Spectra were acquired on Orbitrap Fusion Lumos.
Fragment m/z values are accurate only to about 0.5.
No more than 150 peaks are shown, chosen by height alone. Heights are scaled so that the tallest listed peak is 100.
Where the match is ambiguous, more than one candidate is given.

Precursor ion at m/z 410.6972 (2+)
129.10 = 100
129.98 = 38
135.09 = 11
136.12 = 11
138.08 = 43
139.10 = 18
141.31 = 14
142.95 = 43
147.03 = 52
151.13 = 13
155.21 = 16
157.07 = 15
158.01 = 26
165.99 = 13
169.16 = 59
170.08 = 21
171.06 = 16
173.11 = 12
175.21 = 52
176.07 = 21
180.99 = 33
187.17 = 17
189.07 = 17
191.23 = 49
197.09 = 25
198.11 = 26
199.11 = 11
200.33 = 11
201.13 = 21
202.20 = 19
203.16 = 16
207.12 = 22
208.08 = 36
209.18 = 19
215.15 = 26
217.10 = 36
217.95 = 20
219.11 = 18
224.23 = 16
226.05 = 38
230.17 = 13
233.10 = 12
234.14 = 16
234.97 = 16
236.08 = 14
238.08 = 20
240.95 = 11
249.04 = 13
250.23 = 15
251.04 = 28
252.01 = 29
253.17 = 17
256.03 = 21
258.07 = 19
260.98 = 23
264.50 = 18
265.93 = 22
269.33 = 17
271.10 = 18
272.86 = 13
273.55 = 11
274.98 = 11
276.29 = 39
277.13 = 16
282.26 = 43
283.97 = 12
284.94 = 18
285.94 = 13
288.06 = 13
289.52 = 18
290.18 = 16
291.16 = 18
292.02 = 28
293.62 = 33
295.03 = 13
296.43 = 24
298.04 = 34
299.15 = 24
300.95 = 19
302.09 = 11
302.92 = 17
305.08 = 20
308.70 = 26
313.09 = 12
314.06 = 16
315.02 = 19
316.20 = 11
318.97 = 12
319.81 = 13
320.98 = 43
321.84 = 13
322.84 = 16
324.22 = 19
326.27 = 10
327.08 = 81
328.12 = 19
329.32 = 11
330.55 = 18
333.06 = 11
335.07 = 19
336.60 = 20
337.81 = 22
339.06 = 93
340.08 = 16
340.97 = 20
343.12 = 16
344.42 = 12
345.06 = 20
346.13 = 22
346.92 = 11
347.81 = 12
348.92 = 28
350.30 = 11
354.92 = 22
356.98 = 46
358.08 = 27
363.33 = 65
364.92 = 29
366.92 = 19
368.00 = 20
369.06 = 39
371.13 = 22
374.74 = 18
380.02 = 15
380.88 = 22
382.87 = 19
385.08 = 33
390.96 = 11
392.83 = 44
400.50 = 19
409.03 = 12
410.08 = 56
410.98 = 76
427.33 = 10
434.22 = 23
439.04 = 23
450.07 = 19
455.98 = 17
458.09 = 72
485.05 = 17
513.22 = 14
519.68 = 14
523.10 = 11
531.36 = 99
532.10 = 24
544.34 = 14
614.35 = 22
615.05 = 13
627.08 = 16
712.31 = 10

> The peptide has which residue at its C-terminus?
Lysine (K).

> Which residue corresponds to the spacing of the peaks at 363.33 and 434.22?
The spacing comes out at 70.89. That corresponds to alanine (A), residue mass 71.04.

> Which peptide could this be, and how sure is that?
AAM[Oxidation]PASEK
Probability: 0.99

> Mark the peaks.
129.10 -> y1-H2O, 142.95 -> b2, 147.03 -> y1, 276.29 -> y2, 290.18 -> b3, 363.33 -> y3, 434.22 -> y4, 458.09 -> b5, 531.36 -> y5

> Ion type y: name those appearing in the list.
y1, y2, y3, y4 and y5.

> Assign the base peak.
The ion at m/z 129.10 is y1-H2O, corresponding to the last residue (K), charge 1+ after loss of water.

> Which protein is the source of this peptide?
Choline O-acetyltransferase (Chat, P32738), residues 481 to 488.